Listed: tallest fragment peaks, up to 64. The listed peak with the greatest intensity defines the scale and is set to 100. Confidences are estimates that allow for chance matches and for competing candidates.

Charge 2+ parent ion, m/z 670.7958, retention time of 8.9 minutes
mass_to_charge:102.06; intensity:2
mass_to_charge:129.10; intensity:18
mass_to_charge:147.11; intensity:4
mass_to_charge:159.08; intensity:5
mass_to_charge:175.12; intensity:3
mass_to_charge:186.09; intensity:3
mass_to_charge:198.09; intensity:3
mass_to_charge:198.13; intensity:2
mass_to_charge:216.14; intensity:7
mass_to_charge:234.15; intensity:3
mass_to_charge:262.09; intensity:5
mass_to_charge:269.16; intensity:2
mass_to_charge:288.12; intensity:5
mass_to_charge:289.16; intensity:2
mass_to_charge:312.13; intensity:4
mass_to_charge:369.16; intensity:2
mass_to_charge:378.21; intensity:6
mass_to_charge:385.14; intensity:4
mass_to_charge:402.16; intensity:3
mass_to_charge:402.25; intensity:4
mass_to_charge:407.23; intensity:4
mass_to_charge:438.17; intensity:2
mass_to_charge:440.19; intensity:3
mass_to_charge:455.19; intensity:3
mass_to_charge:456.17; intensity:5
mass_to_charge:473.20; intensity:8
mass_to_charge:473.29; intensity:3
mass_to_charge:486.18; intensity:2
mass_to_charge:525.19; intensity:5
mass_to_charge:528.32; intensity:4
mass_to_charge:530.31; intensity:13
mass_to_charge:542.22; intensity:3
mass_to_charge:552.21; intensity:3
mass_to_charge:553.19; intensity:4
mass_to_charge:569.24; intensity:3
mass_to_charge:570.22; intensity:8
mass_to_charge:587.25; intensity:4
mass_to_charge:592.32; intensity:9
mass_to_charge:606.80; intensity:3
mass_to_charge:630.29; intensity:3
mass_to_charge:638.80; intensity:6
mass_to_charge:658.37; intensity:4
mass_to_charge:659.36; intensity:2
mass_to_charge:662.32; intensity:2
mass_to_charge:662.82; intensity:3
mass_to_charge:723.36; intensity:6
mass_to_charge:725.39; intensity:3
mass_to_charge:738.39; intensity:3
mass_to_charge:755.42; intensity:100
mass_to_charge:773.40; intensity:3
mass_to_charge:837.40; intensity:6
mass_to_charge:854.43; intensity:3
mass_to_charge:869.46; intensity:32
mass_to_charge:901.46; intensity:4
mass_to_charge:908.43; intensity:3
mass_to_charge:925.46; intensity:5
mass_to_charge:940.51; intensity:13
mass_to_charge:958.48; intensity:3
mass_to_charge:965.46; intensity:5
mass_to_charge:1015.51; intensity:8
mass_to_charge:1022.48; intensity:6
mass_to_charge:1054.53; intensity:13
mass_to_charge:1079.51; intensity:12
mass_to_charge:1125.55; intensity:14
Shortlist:
1. GGM(+15.99)GGGANMGQM(+15.99)LK (confidence 0.90)
Calculated mass: 1339.5683 Da
Error: +6.5 ppm
Explained intensity: 28%
Bonds covered: 9 of 13
Source protein: Nucleoid-associated protein DEACI_0491 (DEACI_0491, A0A8S0XUY3)
Organism: Acididesulfobacillus acetoxydans
Measured neutral mass: 1339.577 Da
Ions assigned:
mass_to_charge:102.06; intensity:2; ion:unassigned
mass_to_charge:129.10; intensity:18; ion:y_1-H2O
mass_to_charge:147.11; intensity:4; ion:y_1
mass_to_charge:159.08; intensity:5; ion:unassigned
mass_to_charge:175.12; intensity:3; ion:unassigned
mass_to_charge:186.09; intensity:3; ion:unassigned
mass_to_charge:198.09; intensity:3; ion:b_3-CH4SO
mass_to_charge:198.13; intensity:2; ion:unassigned
mass_to_charge:216.14; intensity:7; ion:unassigned
mass_to_charge:234.15; intensity:3; ion:unassigned
mass_to_charge:262.09; intensity:5; ion:b_3
mass_to_charge:269.16; intensity:2; ion:unassigned
mass_to_charge:288.12; intensity:5; ion:unassigned
mass_to_charge:289.16; intensity:2; ion:unassigned
mass_to_charge:312.13; intensity:4; ion:b_5-CH4SO
mass_to_charge:369.16; intensity:2; ion:b_6-CH4SO
mass_to_charge:378.21; intensity:6; ion:unassigned
mass_to_charge:385.14; intensity:4; ion:unassigned
mass_to_charge:402.16; intensity:3; ion:unassigned
mass_to_charge:402.25; intensity:4; ion:unassigned
mass_to_charge:407.23; intensity:4; ion:y_3
mass_to_charge:438.17; intensity:2; ion:unassigned
mass_to_charge:440.19; intensity:3; ion:b_7-CH4SO
mass_to_charge:455.19; intensity:3; ion:unassigned
mass_to_charge:456.17; intensity:5; ion:unassigned
mass_to_charge:473.20; intensity:8; ion:unassigned
mass_to_charge:473.29; intensity:3; ion:unassigned
mass_to_charge:486.18; intensity:2; ion:b_7-H2O
mass_to_charge:525.19; intensity:5; ion:unassigned
mass_to_charge:528.32; intensity:4; ion:y_5-CH4SO
mass_to_charge:530.31; intensity:13; ion:unassigned
mass_to_charge:542.22; intensity:3; ion:unassigned
mass_to_charge:552.21; intensity:3; ion:unassigned
mass_to_charge:553.19; intensity:4; ion:unassigned
mass_to_charge:569.24; intensity:3; ion:unassigned
mass_to_charge:570.22; intensity:8; ion:unassigned
mass_to_charge:587.25; intensity:4; ion:unassigned
mass_to_charge:592.32; intensity:9; ion:y_5
mass_to_charge:606.80; intensity:3; ion:unassigned
mass_to_charge:630.29; intensity:3; ion:unassigned
mass_to_charge:638.80; intensity:6; ion:parent-CH4SO 2+
mass_to_charge:658.37; intensity:4; ion:unassigned
mass_to_charge:659.36; intensity:2; ion:y_6-CH4SO
mass_to_charge:662.32; intensity:2; ion:unassigned
mass_to_charge:662.82; intensity:3; ion:unassigned
mass_to_charge:723.36; intensity:6; ion:y_6
mass_to_charge:725.39; intensity:3; ion:unassigned
mass_to_charge:738.39; intensity:3; ion:unassigned
mass_to_charge:755.42; intensity:100; ion:unassigned
mass_to_charge:773.40; intensity:3; ion:y_7-CH4SO
mass_to_charge:837.40; intensity:6; ion:y_7
mass_to_charge:854.43; intensity:3; ion:unassigned
mass_to_charge:869.46; intensity:32; ion:unassigned
mass_to_charge:901.46; intensity:4; ion:y_9-CH4SO
mass_to_charge:908.43; intensity:3; ion:y_8
mass_to_charge:925.46; intensity:5; ion:unassigned
mass_to_charge:940.51; intensity:13; ion:unassigned
mass_to_charge:958.48; intensity:3; ion:y_10-CH4SO
mass_to_charge:965.46; intensity:5; ion:y_9
mass_to_charge:1015.51; intensity:8; ion:y_11-CH4SO
mass_to_charge:1022.48; intensity:6; ion:y_10
mass_to_charge:1054.53; intensity:13; ion:unassigned
mass_to_charge:1079.51; intensity:12; ion:y_11
mass_to_charge:1125.55; intensity:14; ion:unassigned
Likely also present: TGENANPQGALNR/2 at m/z 671.33, with b_2 at 159.08, y_1 at 175.12, b_3 at 288.12, y_2 at 289.16, b_4 at 402.16, y_3 at 402.25, b_5 at 473.20, y_4 at 473.29, y_5 at 530.31, b_6 at 587.25, y_6 at 658.37, y_7 at 755.42, y_8 at 869.46, y_9 at 940.51

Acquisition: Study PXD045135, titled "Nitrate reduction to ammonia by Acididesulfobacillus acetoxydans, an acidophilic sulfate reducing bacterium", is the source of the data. The sample originates from Acididesulfobacillus acetoxydans. The proteins were cleaved with trypsin. Acquisition details: instrument Orbitrap Exploris 480, fragmentation HCD.